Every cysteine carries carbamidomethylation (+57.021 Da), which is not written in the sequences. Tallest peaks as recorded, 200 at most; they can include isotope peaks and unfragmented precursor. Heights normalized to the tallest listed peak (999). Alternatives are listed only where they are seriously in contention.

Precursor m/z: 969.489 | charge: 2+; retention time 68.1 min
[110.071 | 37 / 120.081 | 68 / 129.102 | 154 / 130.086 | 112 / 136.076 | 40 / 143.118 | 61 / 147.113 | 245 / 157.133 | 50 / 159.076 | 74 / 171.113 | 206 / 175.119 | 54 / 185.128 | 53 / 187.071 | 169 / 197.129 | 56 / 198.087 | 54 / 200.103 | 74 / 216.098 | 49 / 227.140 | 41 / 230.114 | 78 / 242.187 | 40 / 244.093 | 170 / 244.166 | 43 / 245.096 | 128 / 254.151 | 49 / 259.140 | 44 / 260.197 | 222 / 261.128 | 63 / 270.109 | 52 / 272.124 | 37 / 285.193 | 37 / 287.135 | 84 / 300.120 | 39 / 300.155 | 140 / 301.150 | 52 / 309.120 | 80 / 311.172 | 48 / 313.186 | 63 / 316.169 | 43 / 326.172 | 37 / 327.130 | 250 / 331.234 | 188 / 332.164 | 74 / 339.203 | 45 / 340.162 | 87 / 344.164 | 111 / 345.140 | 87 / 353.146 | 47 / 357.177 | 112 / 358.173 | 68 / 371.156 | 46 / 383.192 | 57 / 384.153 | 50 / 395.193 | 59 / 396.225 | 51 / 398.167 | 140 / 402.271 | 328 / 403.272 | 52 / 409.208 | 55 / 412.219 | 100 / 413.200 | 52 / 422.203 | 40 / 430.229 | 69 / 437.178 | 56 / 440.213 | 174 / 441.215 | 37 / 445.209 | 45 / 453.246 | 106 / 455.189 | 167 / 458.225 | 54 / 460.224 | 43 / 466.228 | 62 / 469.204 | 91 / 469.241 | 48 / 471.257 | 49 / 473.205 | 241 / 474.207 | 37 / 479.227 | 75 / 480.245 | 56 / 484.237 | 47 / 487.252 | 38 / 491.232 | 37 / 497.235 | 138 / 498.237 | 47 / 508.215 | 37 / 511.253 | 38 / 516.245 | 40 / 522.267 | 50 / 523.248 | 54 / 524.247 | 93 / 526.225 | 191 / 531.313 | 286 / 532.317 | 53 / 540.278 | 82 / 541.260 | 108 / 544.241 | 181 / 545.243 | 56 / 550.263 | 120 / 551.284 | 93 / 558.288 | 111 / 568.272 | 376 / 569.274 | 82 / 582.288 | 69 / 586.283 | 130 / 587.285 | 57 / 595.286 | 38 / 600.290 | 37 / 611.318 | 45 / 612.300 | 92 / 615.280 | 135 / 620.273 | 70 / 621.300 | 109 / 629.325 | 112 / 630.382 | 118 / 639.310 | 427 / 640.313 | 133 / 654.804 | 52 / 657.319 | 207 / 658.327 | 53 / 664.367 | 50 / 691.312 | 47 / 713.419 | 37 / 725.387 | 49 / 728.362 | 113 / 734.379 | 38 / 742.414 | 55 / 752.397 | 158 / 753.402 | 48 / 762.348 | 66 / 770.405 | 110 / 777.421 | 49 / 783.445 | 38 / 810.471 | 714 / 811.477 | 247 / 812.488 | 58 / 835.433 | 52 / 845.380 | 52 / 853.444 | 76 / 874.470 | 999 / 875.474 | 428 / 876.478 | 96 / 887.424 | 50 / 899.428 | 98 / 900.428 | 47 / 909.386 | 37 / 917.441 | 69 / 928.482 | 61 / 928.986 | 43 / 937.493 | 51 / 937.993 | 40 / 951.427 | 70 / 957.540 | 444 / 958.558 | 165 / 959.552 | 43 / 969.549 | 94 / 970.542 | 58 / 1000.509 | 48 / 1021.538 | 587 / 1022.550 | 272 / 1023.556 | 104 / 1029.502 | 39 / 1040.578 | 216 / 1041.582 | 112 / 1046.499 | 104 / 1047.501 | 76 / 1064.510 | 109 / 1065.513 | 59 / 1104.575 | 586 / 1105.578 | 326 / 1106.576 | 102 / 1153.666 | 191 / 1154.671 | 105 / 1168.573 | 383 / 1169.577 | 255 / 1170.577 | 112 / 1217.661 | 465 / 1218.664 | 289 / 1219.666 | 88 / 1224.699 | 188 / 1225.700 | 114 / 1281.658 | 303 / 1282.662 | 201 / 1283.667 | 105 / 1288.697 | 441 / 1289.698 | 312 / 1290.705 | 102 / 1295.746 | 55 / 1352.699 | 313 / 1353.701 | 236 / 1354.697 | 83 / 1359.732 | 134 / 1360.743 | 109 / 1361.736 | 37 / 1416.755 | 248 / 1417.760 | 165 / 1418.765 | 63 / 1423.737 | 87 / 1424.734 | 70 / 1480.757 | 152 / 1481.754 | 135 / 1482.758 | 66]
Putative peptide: LGEGTGAALM[Oxidation]FPM[Oxidation]VEAALK
How sure: high
Next best: n/a
Modified residues: oxidation on M10 and oxidation on M13 | Molecular formula: C85H140N20O27S2 | Monoisotopic mass: 1936.9638 Da | Explained intensity: 74% | Cleavages seen: 17 of 18 | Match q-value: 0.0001 | Organism: Dehalobacter restrictus | Order not shown by the fragments: L1-G2
Fragment matches: 147.113 is y1+ | 260.197 is y2+ | 331.234 is y3+ | 402.271 is y4+ | 531.313 is y5+ | 630.382 is y6+ | 777.421 is y7+ | 874.470 is y8+ | 1021.538 is y9+ | 1168.573 is y10+ | 1281.658 is y11+ | 1352.699 is y12+ | 1423.737 is y13+ | 1480.757 is y14+ | 171.113 is b2+ | 300.155 is b3+ | 357.177 is b4+ | 458.225 is b5+ | 586.283 is b7+ | 657.319 is b8+ | 770.405 is b9+ | 917.441 is b10+ | 1064.510 is b11+ | 129.102 is y1-H2O+ | 130.086 is y1-NH3+ | 242.187 is y2-H2O+ | 713.419 is y7-CH4SO+ | 810.471 is y8-CH4SO+ | 957.540 is y9-CH4SO+ | 1104.575 is y10-CH4SO+ | 1217.661 is y11-CH4SO+ | 1288.697 is y12-CH4SO+ | 1359.732 is y13-CH4SO+ | 1416.755 is y14-CH4SO+ | 440.213 is b5-H2O+ | 497.235 is b6-H2O+ | 568.272 is b7-H2O+ | 639.310 is b8-H2O+ | 752.397 is b9-H2O+ | 853.444 is b10-CH4SO+ | 899.428 is b10-H2O+ | 1000.509 is b11-CH4SO+ | 1046.499 is b11-H2O+ | 143.118 is a2+ | 430.229 is a5+ | 558.288 is a7+ | 629.325 is a8+ | 742.414 is a9+ | 937.493 is prec-CH4SO++ | 157.133 is AL-CO internal | 159.076 is GT internal | 185.128 is AL internal | 187.071 is GE internal | 198.087 is GTG-H2O internal | 200.103 is GAA internal | 216.098 is GTG internal | 230.114 is TGA internal | 244.093 is GEG internal | 245.096 is PM[Oxidation] internal | 261.128 is LM[Oxidation] internal | 272.124 is EAA internal | 287.135 is GTGA internal | 301.150 is TGAA internal | 313.186 is GAAL internal | 332.164 is ALM[Oxidation] internal | 344.164 is PM[Oxidation]V internal | 345.140 is GEGT internal | 473.205 is PM[Oxidation]VE internal | 491.232 is FPM[Oxidation]V internal | 544.241 is PM[Oxidation]VEA internal | 615.280 is PM[Oxidation]VEAA internal | 120.081 is immonium F | 403.272 is y4+ isotope | 441.215 is b5-H2O+ isotope | 474.207 is PM[Oxidation]VE internal isotope | 498.237 is b6-H2O+ isotope | 532.317 is y5+ isotope | 545.243 is PM[Oxidation]VEA internal isotope | 569.274 is b7-H2O+ isotope | 587.285 is b7+ isotope | 640.313 is b8-H2O+ isotope | 658.327 is b8+ isotope | 753.402 is b9-H2O+ isotope | 811.477 is y8-CH4SO+ isotope | 875.474 is y8+ isotope | 876.478 is y8+ 2nd isotope | 900.428 is b10-H2O+ isotope | 937.993 is prec-CH4SO++ isotope | 1022.550 is y9+ isotope | 1023.556 is y9+ 2nd isotope | 1047.501 is b11-H2O+ isotope | 1065.513 is b11+ isotope | 1105.578 is y10-CH4SO+ isotope | 1106.576 is y10-CH4SO+ 2nd isotope | 1169.577 is y10+ isotope | 1170.577 is y10+ 2nd isotope | 1218.664 is y11-CH4SO+ isotope | 1219.666 is y11-CH4SO+ 2nd isotope | 1282.662 is y11+ isotope | 1283.667 is y11+ 2nd isotope | 1289.698 is y12-CH4SO+ isotope | 1290.705 is y12-CH4SO+ 2nd isotope | 1353.701 is y12+ isotope | 1354.697 is y12+ 2nd isotope | 1360.743 is y13-CH4SO+ isotope | 1361.736 is y13-CH4SO+ 2nd isotope | 1417.760 is y14-CH4SO+ isotope | 1418.765 is y14-CH4SO+ 2nd isotope | 1424.734 is y13+ isotope | 1481.754 is y14+ isotope | 1482.758 is y14+ 2nd isotope

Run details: Sample from Dehalobacter restrictus. Cleaved with trypsin. Peptides were fragmented with HCD and the spectra were recorded on Orbitrap Exploris 480.